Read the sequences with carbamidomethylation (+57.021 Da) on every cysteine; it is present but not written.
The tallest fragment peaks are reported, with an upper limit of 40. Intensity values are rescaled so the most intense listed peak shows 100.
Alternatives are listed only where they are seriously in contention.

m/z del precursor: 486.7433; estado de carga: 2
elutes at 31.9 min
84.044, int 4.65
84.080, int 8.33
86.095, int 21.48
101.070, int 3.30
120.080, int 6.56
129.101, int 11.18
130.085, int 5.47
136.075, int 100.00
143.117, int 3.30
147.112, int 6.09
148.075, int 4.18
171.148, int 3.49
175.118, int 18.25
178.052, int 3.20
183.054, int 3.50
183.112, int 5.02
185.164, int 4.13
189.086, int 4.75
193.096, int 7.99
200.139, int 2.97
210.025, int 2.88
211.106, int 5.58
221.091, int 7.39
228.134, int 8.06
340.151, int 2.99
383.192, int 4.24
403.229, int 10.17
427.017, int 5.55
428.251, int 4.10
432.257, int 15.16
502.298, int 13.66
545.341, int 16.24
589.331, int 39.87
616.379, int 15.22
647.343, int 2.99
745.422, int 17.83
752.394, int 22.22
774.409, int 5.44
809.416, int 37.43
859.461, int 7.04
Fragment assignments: 175.118 -> y1 +R, 403.229 -> y3 +VE, 502.298 -> y4 +V, 589.331 -> y5 +S, 752.394 -> y6 +Y, 809.416 -> y7 +G, 221.091 -> b2 +YG, 193.096 -> a2, 84.044 -> immonium E-H2O, 136.075 -> immonium Y
Candidate sequences:
1. YGYSVVER (confidence 99%)
Modifications: none
Error: +0.8 ppm
Explained intensity: 55%
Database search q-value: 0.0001
Neutral mass: 971.472 Da

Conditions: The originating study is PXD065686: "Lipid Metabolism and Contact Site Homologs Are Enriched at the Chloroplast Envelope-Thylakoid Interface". The sample analysed here came from Lathyrus oleraceus. Digestion was done with trypsin. Run on Orbitrap Eclipse.